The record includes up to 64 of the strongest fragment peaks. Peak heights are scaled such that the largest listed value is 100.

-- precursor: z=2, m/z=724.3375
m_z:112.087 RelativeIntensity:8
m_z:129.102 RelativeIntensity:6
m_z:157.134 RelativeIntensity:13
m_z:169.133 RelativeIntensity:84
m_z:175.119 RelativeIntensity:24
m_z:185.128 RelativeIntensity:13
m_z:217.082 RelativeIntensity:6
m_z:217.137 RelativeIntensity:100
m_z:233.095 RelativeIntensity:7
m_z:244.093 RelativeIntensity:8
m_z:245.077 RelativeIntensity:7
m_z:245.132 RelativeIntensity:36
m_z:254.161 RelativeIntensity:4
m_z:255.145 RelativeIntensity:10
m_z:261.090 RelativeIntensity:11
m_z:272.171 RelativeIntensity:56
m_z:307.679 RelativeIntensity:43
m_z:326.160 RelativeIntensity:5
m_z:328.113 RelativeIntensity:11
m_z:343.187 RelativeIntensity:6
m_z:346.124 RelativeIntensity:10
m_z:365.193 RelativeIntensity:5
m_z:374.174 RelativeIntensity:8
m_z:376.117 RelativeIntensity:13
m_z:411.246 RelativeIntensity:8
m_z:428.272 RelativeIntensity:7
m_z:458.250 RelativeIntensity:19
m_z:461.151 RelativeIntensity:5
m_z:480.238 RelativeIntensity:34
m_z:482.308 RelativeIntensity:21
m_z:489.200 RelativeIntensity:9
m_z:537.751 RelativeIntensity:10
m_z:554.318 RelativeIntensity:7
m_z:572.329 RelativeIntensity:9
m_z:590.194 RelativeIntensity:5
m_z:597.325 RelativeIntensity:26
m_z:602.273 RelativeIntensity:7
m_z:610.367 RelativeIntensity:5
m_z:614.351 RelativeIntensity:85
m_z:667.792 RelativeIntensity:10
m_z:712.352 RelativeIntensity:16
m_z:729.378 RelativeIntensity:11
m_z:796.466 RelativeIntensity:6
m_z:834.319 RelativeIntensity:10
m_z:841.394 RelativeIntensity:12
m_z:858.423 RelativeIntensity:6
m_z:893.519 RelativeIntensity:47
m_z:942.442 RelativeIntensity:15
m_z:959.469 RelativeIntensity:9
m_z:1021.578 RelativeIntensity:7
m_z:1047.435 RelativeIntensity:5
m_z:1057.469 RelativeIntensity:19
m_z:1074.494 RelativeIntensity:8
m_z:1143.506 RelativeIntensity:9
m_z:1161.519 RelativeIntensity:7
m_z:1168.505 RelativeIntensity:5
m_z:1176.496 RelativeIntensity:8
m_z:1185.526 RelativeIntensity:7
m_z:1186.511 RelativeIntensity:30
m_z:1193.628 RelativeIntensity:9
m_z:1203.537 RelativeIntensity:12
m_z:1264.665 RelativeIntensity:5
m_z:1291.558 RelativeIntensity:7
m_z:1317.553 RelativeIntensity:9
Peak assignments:
a2: 217.137
y4: 614.351
y2: 272.171
b2: 245.132
y7++: 480.238
y9-NH3: 1186.511
y4-NH3: 597.325
y1: 175.119
y8-NH3: 1057.469
y5-NH3: 712.352
y7-NH3: 942.442
internal-MEN(deam): 376.117
y9: 1203.537
y6-NH3: 841.394
internal-ME: 261.090
y5: 729.378
internal-EN(deam)T-H2O: 328.113
internal-EN(deam)T: 346.124
y2-NH3: 255.145
b7: 834.319
y10++: 667.792
y8++: 537.751
y10-NH3: 1317.553
y7: 959.469
b4: 489.200
y8: 1074.494
b3: 374.174
b9: 1176.496
y3-NH3: 411.246
Imm-R-NH3: 112.087
internal-ME-CO: 233.095
y9++: 602.273
internal-EN(deam): 245.077
y3: 428.272
y9-H2O: 1185.526
internal-WR: 343.187
y6: 858.423
internal-N(deam)T: 217.082
y5++: 365.193
internal-N(deam)TED: 461.151
y2-H2O: 254.161
Candidate sequences:
1. LMEN(deam)TEDWRPR (99%)
Molecular formula: C61H94N18O21S
Protein match: PDZ and LIM domain protein 7 (PDLIM7, Q9NR12)
Protein positions: 148-158
Protein's organism: Homo sapiens
Neutral mass: 1446.660 Da
Order not fixed by the main ion series: none
Probable second peptide in the scan: ALAGDQPSVQPPLR, charge 2, m/z 724.90; its peaks: b2 185.128, y4 482.308, y5 610.367, y7 796.466, y8 893.519, y9 1021.578, y11 1193.628, y12 1264.665

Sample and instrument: Material from Homo sapiens was analysed. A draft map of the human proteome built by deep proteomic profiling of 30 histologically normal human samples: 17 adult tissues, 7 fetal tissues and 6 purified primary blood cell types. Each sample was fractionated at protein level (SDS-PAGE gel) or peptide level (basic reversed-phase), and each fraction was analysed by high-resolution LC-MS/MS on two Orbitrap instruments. The sample: clinical group: histologically normal; time: adult; material: rectum; extract: basic reversed-phase peptide fractionation; method: basic reversed-phase fractionation, LTQ Orbitrap Elite; fraction: 04. Peptides were generated by digestion with trypsin. Fragmentation: HCD.